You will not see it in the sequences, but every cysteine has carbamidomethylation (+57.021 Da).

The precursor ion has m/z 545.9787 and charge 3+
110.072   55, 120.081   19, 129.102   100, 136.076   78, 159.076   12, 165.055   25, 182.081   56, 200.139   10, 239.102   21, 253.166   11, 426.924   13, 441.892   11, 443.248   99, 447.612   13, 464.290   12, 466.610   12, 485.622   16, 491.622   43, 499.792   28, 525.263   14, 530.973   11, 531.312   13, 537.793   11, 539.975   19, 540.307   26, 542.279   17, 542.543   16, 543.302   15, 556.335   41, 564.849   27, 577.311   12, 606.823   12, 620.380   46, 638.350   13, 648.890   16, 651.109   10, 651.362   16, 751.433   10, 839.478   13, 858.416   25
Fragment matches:
182.081,y1
239.102,y2
525.263,y5
638.350,y6
751.433,y7
577.311,y11^2
443.248,b8^2
499.792,b9^2
556.335,b10^2
620.380,b11^2
253.166,b2-NH3
539.975,parent-H2O^3
159.076,int(TG)
136.076,Y immonium
540.307,parent-H2O^3 isotope
Proposed sequence: IRGRTSVDIIKTGGY
Posterior probability: 99%
Chemical formula: C71H122N22O22; Theoretical neutral mass: 1634.9104 Da; Backbone bonds with an ion: 7 of 14; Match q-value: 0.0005; Precursor neutral mass: 1634.914 Da; Stretches of unproven order: I1-R4, T5-D8, T12-G13

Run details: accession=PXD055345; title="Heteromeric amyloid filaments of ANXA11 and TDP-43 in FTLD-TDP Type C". Origin (species): Homo sapiens. Sample conditions: material: prefrontal cortex, sarkosyl-insoluble filament extract; clinical group: FTLD-TDP type C; extract: sarkosyl-insoluble, chymotrypsin digest; fraction: 4. Digested with chymotrypsin. The instrument was Q Exactive Plus, and the fragmentation method was HCD.